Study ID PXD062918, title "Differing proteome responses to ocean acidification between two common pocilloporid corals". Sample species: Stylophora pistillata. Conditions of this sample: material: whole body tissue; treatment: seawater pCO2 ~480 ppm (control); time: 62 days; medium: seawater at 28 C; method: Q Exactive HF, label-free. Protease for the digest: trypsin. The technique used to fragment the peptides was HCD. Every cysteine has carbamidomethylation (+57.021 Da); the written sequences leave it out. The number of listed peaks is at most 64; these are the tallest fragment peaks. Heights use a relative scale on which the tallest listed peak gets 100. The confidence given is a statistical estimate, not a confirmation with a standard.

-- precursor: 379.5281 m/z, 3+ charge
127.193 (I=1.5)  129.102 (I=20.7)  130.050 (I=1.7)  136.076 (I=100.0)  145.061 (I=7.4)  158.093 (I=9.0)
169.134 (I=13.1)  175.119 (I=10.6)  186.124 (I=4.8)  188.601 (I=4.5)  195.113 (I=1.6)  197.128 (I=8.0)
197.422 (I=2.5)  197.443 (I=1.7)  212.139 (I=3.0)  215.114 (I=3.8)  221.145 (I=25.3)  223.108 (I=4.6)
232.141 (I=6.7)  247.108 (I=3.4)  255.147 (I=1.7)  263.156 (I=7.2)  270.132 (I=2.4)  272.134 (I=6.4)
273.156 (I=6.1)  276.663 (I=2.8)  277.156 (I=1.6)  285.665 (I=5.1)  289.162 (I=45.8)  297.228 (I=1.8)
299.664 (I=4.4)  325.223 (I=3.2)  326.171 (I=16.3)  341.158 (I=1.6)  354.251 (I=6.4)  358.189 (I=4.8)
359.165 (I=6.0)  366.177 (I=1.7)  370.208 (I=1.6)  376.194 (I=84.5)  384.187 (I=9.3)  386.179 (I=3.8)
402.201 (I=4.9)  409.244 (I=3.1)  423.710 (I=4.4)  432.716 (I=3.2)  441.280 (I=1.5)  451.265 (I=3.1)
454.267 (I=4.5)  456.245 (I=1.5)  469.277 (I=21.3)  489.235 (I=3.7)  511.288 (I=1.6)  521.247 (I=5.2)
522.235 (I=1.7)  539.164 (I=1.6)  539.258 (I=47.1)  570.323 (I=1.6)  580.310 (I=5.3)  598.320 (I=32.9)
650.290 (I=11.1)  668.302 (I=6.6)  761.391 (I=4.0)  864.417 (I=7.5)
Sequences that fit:
- SGKPVEYSGGR [0.99]
Modifications: none | Calculated monoisotopic mass: 1135.5622 Da | Error: +0.2 ppm | Intensity explained: 82% | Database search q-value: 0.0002 | Source protein: Protein disulfide-isomerase (pdi-2, A0A2B4RVE6) | Organism: Stylophora pistillata | Measured neutral mass: 1135.562 Da | Stretches of unproven order: S1-G2
Peak annotations:
imm. Y: 136.076
b_2: 145.061
y_1-NH3: 158.093
internal PV-CO: 169.134
y_1: 175.119
internal GK: 186.124
y_4²⁺: 188.601
internal PV: 197.128
y_2-NH3: 215.114
y_2: 232.141
b_3-H2O: 255.147
y_5²⁺: 270.132
y_3-NH3: 272.134
b_3: 273.156
y_3: 289.162
b_6²⁺: 299.664
internal KPV: 325.223
internal PVE: 326.171
y_4-NH3: 359.165
b_4: 370.208
y_4: 376.194
y_7²⁺: 384.187
y_8-H2O²⁺: 423.710
y_8²⁺: 432.716
a_5: 441.280
b_5-H2O: 451.265
internal KPVE: 454.267
b_5: 469.277
internal PVEY: 489.235
y_5-H2O: 521.247
y_5-NH3: 522.235
y_5: 539.258
a_6: 570.323
b_6-H2O: 580.310
b_6: 598.320
y_6-H2O: 650.290
y_6: 668.302
b_7: 761.391
y_8: 864.417